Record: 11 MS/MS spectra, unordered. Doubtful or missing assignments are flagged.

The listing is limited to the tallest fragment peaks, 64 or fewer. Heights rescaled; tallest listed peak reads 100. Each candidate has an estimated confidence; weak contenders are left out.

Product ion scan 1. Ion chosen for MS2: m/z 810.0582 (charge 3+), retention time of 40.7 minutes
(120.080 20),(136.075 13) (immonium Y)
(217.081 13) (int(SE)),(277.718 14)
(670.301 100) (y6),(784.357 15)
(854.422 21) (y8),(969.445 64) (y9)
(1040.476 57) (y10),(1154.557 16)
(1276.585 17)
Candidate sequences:
1. GM[Oxidation]LGVQGGEITSELADALGYESSK (confidence 0.60)

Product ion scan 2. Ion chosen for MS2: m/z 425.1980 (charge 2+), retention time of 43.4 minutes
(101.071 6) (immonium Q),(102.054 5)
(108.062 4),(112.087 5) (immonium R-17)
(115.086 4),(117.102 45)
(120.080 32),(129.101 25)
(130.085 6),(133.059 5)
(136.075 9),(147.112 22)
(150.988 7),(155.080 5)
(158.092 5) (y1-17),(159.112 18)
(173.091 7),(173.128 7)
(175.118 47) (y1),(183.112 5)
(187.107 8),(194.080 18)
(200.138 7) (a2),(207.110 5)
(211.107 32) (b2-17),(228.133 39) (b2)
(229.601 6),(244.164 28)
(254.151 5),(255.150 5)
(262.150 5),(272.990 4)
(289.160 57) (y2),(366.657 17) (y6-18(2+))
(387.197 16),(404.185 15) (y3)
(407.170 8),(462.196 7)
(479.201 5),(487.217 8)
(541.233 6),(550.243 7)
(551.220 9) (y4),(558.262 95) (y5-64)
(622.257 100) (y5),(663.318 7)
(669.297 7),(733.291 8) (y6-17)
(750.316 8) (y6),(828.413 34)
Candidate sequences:
1. VQAM[Oxidation]DNR (confidence 0.99)

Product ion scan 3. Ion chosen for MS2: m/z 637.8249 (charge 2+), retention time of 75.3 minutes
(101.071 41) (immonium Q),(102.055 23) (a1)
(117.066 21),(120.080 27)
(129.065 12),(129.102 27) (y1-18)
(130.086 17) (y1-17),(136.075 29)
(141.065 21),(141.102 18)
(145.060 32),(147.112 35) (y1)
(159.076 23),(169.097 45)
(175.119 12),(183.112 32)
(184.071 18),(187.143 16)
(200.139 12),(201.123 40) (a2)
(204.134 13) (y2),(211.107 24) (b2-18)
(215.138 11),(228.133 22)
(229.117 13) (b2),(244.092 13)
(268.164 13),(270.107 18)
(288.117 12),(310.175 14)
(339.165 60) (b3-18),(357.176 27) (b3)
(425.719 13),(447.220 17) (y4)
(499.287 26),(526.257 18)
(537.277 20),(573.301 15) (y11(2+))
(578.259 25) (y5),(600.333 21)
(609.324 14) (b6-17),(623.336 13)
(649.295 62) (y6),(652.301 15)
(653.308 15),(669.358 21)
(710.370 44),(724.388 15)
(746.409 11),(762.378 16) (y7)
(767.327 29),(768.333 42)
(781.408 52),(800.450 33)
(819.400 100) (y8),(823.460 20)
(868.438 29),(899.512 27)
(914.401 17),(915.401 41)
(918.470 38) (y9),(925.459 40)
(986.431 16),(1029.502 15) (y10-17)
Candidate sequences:
1. EVQVGIAMNEGK (confidence 0.99)

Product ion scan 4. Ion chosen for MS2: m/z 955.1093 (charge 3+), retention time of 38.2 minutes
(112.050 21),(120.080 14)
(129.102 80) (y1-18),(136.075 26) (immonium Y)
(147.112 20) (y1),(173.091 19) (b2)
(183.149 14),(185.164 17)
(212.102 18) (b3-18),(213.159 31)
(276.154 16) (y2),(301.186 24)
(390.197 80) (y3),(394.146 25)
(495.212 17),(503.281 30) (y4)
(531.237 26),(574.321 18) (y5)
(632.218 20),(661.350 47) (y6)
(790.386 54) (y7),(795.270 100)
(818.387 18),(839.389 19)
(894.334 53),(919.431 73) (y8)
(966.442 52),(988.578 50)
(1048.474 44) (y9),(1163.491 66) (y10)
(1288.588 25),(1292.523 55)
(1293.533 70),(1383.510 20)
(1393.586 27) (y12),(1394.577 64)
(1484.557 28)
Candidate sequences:
1. ATGVSLNYIAYGM[Oxidation]LTEDEEESALNEK (confidence 0.90)

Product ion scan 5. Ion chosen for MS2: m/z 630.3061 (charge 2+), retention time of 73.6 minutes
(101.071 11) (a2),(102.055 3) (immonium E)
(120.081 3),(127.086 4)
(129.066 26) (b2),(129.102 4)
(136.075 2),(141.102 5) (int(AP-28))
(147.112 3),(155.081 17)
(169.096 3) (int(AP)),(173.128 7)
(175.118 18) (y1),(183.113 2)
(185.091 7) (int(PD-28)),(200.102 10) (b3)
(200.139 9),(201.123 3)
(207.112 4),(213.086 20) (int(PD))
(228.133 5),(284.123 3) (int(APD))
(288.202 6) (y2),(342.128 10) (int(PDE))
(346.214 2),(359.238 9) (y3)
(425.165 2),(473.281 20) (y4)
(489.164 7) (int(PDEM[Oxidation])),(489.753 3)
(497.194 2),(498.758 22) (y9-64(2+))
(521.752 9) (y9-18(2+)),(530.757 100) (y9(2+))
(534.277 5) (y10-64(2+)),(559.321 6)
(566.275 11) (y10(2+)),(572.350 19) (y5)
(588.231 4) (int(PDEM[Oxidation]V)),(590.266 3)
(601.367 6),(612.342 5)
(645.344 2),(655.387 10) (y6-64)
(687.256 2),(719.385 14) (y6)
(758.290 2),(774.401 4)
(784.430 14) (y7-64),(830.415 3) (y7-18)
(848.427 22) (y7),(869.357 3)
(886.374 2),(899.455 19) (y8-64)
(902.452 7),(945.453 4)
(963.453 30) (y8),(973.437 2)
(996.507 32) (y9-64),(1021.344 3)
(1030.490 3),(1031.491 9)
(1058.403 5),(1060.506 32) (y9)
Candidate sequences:
1. GAAPDEM[Oxidation]VNAIR (confidence 0.99)

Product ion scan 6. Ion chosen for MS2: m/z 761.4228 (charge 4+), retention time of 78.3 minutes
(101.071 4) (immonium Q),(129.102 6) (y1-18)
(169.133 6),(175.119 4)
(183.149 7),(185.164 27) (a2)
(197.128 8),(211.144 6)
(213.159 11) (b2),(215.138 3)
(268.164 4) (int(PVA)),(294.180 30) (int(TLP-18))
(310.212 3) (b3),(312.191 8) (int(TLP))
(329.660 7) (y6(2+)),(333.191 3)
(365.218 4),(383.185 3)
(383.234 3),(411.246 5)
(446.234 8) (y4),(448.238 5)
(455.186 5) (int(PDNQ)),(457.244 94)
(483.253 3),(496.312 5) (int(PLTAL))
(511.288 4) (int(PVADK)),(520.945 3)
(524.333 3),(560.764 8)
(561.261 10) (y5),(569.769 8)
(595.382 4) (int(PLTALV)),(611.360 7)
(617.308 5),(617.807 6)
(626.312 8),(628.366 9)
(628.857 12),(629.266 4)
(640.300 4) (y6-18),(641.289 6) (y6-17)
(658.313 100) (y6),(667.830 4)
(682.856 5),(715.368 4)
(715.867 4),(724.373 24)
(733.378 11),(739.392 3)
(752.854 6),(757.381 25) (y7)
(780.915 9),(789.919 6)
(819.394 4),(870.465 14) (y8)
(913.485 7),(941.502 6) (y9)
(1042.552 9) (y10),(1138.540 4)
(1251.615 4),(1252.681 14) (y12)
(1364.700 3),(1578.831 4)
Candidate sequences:
1. VIPVADKPADENTLITLPLTALVPDNQGK (confidence 0.90)

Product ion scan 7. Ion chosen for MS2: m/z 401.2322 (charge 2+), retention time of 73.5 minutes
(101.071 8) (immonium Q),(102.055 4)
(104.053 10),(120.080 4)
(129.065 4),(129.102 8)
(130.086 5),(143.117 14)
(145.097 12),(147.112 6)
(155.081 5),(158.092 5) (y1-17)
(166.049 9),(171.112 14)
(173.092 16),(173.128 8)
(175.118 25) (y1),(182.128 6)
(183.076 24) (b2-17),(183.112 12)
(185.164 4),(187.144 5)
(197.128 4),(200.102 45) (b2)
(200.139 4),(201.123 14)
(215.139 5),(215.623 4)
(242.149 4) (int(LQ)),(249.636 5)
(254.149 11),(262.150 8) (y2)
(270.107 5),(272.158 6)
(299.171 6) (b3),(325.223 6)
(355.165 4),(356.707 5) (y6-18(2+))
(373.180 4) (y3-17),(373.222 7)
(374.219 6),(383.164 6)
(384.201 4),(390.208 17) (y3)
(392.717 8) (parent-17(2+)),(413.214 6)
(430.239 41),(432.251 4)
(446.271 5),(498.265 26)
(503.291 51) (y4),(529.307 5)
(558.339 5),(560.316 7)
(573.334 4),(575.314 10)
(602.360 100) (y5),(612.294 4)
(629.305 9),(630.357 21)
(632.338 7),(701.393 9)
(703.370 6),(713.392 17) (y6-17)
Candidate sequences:
1. AQVLQSR (confidence 0.99)

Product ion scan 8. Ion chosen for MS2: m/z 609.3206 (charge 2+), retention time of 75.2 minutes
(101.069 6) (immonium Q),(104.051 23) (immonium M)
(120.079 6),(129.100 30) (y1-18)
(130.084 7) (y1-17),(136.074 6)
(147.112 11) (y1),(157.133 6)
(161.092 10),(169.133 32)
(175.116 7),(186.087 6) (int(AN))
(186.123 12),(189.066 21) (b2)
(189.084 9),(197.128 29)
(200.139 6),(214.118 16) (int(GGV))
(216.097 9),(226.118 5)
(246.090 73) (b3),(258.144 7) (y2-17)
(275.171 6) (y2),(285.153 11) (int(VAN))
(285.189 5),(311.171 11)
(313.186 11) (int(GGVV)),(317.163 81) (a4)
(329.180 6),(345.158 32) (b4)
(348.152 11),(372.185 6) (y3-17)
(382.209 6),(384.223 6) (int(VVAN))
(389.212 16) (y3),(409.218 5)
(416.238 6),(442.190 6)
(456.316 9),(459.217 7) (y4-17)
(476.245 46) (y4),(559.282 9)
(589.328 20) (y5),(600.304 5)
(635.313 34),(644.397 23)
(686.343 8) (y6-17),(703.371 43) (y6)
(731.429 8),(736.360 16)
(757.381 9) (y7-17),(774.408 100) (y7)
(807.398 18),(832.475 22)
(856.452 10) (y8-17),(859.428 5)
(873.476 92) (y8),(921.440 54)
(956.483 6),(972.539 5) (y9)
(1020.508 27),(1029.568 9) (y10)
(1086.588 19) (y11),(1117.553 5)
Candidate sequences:
1. MGGVVANISNQK (confidence 0.99)

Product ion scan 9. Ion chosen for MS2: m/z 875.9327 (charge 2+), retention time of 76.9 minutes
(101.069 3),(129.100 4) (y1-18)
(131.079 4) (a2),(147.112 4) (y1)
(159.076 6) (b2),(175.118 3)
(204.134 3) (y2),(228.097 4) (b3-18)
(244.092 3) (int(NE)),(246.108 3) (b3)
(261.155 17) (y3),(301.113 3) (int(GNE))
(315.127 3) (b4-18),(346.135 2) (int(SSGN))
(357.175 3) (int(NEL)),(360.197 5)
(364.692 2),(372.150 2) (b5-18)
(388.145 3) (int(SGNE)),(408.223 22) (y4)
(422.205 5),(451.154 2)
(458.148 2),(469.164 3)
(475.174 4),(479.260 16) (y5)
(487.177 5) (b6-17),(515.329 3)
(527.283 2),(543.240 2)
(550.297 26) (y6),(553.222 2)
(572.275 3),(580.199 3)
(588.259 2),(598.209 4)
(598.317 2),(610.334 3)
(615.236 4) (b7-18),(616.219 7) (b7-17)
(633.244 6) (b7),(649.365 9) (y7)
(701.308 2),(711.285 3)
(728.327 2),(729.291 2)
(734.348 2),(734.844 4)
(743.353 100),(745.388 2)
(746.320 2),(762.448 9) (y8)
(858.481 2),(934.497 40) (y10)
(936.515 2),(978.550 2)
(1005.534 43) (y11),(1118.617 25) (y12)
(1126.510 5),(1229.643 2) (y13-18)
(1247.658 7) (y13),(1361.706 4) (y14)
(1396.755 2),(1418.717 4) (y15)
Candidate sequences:
1. SASSGNELAGDLVAAFGGK (confidence 0.99)

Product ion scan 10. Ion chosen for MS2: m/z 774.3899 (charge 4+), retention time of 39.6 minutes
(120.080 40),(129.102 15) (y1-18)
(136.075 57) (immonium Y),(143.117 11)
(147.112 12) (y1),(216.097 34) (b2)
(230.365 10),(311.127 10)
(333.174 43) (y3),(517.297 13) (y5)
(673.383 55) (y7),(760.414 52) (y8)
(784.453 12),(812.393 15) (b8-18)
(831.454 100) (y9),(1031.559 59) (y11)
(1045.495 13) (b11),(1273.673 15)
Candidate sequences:
1. SQQQGTTVSAGLGSLDYQELSIASGVAIGEK (confidence 0.90)

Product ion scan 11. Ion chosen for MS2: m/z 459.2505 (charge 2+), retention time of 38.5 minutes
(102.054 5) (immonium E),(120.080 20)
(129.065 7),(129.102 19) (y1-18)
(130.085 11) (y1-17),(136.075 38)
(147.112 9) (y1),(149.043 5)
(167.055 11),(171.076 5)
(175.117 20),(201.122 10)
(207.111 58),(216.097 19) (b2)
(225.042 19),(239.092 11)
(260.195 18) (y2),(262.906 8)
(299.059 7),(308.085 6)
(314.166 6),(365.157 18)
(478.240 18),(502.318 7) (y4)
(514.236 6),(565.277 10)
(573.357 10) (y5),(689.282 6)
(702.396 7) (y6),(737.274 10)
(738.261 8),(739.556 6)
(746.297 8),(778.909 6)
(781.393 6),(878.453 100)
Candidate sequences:
1. TNEALEIK (confidence 0.90)

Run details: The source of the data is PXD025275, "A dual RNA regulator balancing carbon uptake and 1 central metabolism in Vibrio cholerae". The sample comes from Vibrio cholerae O1 biovar El Tor str. N16961. Sample conditions: material: cell lysate immunoprecipitate; genotype: wild type with SPA-tagged vcdP over-expression plasmid; treatment: anti-FLAG pull-down; medium: LB; time: mid-log phase. The digesting enzyme was trypsin. Spectra from Q Exactive Plus, fragmentation method HCD.